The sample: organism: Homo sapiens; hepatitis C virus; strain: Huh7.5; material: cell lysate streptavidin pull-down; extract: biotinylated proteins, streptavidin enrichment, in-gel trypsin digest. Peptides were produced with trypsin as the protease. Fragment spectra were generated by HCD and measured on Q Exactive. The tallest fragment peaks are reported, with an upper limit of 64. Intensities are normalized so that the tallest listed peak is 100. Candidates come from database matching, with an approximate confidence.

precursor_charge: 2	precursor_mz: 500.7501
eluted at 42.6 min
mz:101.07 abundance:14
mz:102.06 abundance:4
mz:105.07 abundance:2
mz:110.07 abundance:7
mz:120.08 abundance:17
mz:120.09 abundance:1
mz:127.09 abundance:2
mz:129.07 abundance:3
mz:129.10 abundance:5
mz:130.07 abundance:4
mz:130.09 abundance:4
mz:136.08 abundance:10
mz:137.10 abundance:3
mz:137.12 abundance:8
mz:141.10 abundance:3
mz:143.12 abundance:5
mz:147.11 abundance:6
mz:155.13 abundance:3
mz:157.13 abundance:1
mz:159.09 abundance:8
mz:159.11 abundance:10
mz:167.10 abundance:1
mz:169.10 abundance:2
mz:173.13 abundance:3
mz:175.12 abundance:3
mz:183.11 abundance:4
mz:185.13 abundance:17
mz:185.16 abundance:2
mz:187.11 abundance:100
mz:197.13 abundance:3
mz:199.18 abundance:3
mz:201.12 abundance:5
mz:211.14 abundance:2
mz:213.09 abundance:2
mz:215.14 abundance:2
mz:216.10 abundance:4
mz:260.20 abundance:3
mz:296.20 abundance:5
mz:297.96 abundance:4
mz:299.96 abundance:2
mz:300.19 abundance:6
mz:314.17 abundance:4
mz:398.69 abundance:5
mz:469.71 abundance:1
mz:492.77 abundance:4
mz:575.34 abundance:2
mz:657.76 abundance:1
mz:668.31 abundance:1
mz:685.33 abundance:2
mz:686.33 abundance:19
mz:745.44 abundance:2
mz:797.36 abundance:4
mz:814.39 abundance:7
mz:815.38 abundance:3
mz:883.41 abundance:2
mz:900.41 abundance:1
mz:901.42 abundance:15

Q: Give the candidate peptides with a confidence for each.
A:
1) VSQWWER[Label:13C(6)15N(4)] (0.99)

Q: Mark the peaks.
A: imm Q at 101.07, imm E at 102.06, imm W at 159.09, a(2) at 159.11, b(2)-H2O at 169.10, y(1) at 185.13, b(2) at 187.11, SQ internal at 216.10, y(2) at 314.17, y(5)-H2O++ at 398.69, y(4) at 686.33, y(5)-NH3 at 797.36, y(5) at 814.39, y(6)-H2O at 883.41, y(6) at 901.42

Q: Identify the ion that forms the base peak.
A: m/z 187.11 represents b(2), namely the first 2 residues (VS), charge 1+.

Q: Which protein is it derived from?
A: Very-long-chain (3R)-3-hydroxyacyl-CoA dehydratase 3 (HACD3, Q9P035, Homo sapiens), residues 86 to 92.

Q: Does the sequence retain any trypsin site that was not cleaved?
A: Zero missed sites.